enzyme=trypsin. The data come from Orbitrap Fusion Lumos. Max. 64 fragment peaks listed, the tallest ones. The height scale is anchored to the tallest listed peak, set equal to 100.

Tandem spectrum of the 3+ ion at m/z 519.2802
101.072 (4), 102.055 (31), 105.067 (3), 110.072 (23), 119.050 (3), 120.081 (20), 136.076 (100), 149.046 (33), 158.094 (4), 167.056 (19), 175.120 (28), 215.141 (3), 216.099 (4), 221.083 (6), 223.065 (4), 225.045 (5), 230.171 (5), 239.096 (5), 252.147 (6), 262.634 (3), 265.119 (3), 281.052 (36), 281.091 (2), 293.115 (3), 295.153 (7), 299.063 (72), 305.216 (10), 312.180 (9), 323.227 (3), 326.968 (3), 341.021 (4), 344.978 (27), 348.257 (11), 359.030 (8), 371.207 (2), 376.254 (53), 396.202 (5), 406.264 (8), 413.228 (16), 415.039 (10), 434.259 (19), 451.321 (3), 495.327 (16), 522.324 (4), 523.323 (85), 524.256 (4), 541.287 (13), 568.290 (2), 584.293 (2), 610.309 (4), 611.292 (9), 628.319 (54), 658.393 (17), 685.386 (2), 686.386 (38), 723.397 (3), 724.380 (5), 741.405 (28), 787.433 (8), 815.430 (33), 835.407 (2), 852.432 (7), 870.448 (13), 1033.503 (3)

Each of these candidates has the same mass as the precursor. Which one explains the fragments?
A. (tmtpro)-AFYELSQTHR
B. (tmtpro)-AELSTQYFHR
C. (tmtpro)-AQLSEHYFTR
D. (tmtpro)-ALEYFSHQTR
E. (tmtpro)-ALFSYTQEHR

Option A. b and y ions matched in the spectrum: 13 for A, 3 for B, 2 for C, 4 for D and 3 for E.

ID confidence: firm
Explained peaks: 101.072: immonium Q, 102.055: immonium E, 110.072: immonium H, 120.081: immonium F, 136.076: immonium Y, 158.094: y1-NH3, 175.120: y1, 216.099: internal-SQ, 262.634: y4-NH3^2, 265.119: internal-YE-CO, 293.115: internal-YE, 295.153: y2-NH3, 305.216: cleaved tag, 312.180: y2, 348.257: a1, 371.207: y6^2, 376.254: b1, 396.202: y3-NH3, 413.228: y3, 495.327: a2, 523.323: b2, 524.256: y4-NH3, 541.287: y4, 610.309: y5-H2O, 611.292: y5-NH3, 628.319: y5, 658.393: a3, 686.386: b3, 723.397: y6-H2O, 724.380: y6-NH3, 741.405: y6, 787.433: a4, 815.430: b4, 852.432: y7-H2O, 870.448: y7, 1033.503: y8